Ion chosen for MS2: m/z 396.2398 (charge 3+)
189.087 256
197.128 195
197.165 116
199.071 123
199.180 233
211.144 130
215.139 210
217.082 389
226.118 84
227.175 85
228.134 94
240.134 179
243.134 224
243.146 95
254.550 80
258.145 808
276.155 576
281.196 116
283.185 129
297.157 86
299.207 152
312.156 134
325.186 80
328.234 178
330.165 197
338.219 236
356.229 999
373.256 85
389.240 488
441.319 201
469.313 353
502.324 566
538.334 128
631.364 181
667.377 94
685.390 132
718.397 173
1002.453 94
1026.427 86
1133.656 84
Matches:
- KGIGISELLEK: confident
Formula: C53H95N13O17
Monoisotopic mass: 1185.6969 Da
Precursor error: +0.6 ppm
Matched intensity: 83%
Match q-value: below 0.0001
Protein's organism: Chlorobaculum tepidum
Observed mass: 1185.698 Da
Assignments:
189.087,int SE-CO
199.071,int SE-H2O
199.180,int LL-CO
215.139,int EL-CO
217.082,int SE
227.175,int LL
228.134,int GIG
243.134,int EL
258.145,y2-H2O
276.155,y2
281.196,b3-H2O
299.207,b3
312.156,int ISE-H2O
328.234,a4
330.165,int ISE
338.219,b4-H2O
356.229,b4
389.240,y3
441.319,a5
469.313,b5
502.324,y4
538.334,b6-H2O
631.364,y5
667.377,b7-H2O
685.390,b7
718.397,y6

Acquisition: The analysed material came from Chlorobaculum tepidum TLS. Conditions of this sample: material: whole cell lysate; time: 40 hours post incubation. The peptides come from proteins digested with trypsin. Which fragmentation method? HCD.